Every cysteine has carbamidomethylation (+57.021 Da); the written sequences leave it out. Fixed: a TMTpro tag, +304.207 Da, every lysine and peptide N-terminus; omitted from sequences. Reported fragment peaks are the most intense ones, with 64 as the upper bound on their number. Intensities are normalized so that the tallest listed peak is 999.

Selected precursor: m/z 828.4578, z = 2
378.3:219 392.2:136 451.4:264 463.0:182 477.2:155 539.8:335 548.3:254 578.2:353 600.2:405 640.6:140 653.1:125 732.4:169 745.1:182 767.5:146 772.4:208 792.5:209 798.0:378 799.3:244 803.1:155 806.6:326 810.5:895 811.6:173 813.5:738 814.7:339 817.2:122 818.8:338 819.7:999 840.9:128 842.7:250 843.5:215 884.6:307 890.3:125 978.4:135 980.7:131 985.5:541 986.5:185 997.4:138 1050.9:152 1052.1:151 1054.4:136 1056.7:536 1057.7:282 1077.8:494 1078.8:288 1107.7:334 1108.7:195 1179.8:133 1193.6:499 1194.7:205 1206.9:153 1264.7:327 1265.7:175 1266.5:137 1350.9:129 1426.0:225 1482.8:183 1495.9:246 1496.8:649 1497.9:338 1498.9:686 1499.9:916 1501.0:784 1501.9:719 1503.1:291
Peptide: SAHATAPVNIAGSR (prob. 99%)
Formula: C64[13C]7H119N21[15N]2O22; Calculated monoisotopic mass: 1654.9076 Da; Intensity explained: 29%; Bonds covered: 6 of 13; From protein: Serine/arginine repetitive matrix protein 2 (SRRM2, Q9UQ35); Location: 2343-2356; Observed mass: 1654.901 Da
Matched peaks: y8 (813.5) | y9 (884.6) | y10 (985.5) | y11 (1056.7) | y12 (1193.6) | y13 (1264.7) | b1 (392.2) | b3 (600.2) | b5 (772.4) | b6 (843.5) | p-H2O 2+ (819.7) | y10 isotope (986.5) | y11 isotope (1057.7) | y12 isotope (1194.7) | y13 isotope (1265.7)

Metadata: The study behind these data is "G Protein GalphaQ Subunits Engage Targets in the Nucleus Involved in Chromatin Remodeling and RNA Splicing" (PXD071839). The sample is from Homo sapiens. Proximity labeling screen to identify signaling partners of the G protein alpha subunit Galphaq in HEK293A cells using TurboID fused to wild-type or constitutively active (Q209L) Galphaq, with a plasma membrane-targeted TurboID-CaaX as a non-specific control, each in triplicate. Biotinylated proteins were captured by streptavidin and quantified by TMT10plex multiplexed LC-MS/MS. Sample details: strain: HEK293A; material: cells; extract: streptavidin pulldown of biotinylated proteins; multiplexed conditions: Galphaq(Q209L)-TurboID, Galphaq(wild type)-TurboID, TurboID-CaaX control. The proteins had been digested by trypsin. Tandem mass spectra were obtained on Orbitrap Fusion by means of CID fragmentation. Fragment tolerance: 0.5 m/z.